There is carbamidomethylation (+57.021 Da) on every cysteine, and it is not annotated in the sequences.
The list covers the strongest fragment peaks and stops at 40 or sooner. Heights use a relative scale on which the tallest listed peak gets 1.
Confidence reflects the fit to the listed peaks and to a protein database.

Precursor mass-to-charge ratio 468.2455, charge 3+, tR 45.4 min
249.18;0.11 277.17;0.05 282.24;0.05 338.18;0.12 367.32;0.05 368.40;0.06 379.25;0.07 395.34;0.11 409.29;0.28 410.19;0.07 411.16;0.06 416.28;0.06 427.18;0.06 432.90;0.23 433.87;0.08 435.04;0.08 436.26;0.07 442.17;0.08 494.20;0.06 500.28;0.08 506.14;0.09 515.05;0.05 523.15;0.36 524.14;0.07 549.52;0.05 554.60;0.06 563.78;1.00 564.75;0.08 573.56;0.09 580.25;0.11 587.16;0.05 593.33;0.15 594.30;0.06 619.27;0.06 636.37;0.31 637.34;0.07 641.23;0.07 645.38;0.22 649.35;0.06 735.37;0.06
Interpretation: LYSDK[+8.0142]FGSENVK[+8.0142] (0.99)
PTMs: a heavy SILAC label on K5 and a heavy SILAC label on K12 | Molecular formula: C50[13C]12H95N11[15N]4O21 | Monoisotopic mass: 1401.7111 Da | Share of listed intensity explained: 37% | Bonds covered: 4 of 11 | Species: Homo sapiens | Observed mass: 1401.715 Da
Labelled peaks: {"368.40": "y3", "641.23": "y6", "563.78": "y10(2+)", "645.38": "y11(2+)", "277.17": "b2", "636.37": "y11-H2O(2+)", "249.18": "a2 or y4(2+)"}

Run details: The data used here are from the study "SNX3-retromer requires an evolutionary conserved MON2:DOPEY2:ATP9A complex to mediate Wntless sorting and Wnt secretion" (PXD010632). The biological source of the sample is Homo sapiens. Recorded for this sample: strain: RPE-1; material: cell lysate; extract: GFP nanotrap immunoprecipitation; silac channels: GFP (light), GFP-SNX3 (medium), GFP-SNX12 (heavy). Protease used: trypsin. Setup: LTQ Orbitrap Velos, CID. Fragment tolerance: 0.5 m/z.